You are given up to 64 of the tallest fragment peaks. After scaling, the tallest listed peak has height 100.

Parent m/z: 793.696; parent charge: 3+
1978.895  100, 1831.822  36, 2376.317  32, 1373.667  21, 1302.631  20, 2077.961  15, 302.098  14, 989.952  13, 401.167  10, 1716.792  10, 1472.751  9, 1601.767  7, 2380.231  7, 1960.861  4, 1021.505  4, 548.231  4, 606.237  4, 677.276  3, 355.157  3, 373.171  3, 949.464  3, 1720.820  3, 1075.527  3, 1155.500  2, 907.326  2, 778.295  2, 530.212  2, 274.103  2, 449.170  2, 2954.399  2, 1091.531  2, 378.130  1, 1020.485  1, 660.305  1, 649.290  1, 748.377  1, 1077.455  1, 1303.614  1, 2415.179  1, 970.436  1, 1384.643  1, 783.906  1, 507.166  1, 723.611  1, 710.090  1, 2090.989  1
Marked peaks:
y9+: 949.46
y10+: 1020.49
y11+: 1091.53
y13+: 1302.63
y14+: 1373.67
y15+: 1472.75
y16+: 1601.77
y17+: 1716.79
y18+: 1831.82
y19+: 1978.90
y19++: 989.95
y20+: 2077.96
b3+: 302.10
b4+: 401.17
b5+: 548.23
b7+: 778.30
b8+: 907.33
b10+: 1077.46
y19-H2O+: 1960.86
a3+: 274.10
a4+: 373.17
int. FDD: 378.13
Putative peptide: DDAVFDDEVAPNAASDNASAEKK (99%)
Theoretical neutral mass: 2378.0510 Da | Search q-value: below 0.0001 | From protein: Beta/gamma crystallin domain-containing protein 1 (CRYBG1, Q9Y4K1) | Location: 444-466 | Protein's organism: Homo sapiens | Stretches of unproven order: D1-A3, P11-N12, S15-K23

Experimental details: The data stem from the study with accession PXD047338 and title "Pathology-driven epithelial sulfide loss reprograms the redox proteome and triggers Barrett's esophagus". Taxonomy: Homo sapiens. Recorded for this sample: material: esophageal biopsy. The digest was prepared with trypsin. Source instrument: timsTOF Pro 2.